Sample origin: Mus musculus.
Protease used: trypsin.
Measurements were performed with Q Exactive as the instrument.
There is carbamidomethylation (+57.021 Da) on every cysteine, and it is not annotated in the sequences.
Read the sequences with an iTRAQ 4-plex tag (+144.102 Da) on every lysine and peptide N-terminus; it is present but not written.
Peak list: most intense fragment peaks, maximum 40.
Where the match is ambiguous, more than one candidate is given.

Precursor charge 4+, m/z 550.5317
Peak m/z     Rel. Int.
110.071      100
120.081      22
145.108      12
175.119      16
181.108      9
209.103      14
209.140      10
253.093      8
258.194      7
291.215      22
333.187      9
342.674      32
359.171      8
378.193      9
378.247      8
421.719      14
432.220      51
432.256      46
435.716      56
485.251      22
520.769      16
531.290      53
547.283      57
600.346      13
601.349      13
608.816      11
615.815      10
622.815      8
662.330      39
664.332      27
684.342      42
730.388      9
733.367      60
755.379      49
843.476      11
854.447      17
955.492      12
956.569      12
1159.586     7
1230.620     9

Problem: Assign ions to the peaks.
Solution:
Imm-H: 110.071
Imm-F: 120.081
whole tag: 145.108
y1: 175.119
internal-AH-CO: 181.108
internal-AH: 209.103
internal-HD: 253.093
y3: 333.187
y6²⁺: 342.674
y7²⁺: 378.193
b3: 432.220
y4: 432.256
b7²⁺: 435.716
b8²⁺: 485.251
b9²⁺: 520.769
b4: 531.290
y5: 547.283
y12²⁺: 615.815
b11²⁺: 622.815
b5: 662.330
b12-H2O²⁺: 664.332
y6: 684.342
b6: 733.367
y7: 755.379
y8: 854.447
y9: 955.492
y11: 1159.586
y12: 1230.620

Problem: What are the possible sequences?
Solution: ATDVMAHVAGFTVAHDVSAR (0.99)